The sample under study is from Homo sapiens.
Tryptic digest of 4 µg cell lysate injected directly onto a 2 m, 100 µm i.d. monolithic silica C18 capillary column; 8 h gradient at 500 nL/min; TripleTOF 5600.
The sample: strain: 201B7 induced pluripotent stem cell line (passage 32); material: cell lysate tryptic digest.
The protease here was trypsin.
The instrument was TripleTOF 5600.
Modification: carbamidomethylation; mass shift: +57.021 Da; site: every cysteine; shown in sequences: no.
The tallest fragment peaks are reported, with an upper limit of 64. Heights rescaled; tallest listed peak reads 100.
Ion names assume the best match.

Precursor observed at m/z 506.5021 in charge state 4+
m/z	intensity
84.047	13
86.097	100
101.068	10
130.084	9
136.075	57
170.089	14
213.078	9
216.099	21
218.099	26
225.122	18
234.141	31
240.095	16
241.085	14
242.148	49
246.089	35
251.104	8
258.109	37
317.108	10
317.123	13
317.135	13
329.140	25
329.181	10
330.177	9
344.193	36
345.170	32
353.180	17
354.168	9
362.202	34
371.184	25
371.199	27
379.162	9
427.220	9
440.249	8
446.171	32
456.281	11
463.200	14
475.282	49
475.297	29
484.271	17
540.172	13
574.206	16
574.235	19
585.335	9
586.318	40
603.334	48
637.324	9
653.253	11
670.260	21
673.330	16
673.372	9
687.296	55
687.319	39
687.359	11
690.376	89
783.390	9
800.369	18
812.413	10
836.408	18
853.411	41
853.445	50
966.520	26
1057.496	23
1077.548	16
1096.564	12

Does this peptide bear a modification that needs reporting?
No, nothing to report.

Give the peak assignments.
[(86.097, "Imm-L/I"), (130.084, "y1-NH3"), (136.075, "Imm-Y"), (216.099, "internal SQ"), (218.099, "a2"), (234.141, "y2"), (240.095, "internal EQ-H2O"), (242.148, "internal QI"), (246.089, "b2"), (251.104, "internal YS"), (258.109, "internal EQ"), (317.123, "b3"), (329.181, "internal SQI"), (344.193, "y3-H2O"), (345.170, "y3-NH3"), (362.202, "y3"), (379.162, "internal YSQ"), (427.220, "y7 2+"), (446.171, "b4"), (475.282, "y4"), (484.271, "internal EQII"), (574.235, "b5"), (585.335, "y5-H2O"), (586.318, "y5-NH3"), (603.334, "y5"), (687.319, "b6"), (690.376, "y6"), (836.408, "y7-NH3"), (853.445, "y7"), (966.520, "y8"), (1057.496, "b9"), (1077.548, "y9-H2O")]

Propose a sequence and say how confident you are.
NMAEQIIQEIYSQIQSK
P(correct): 0.99
Other contenders: none found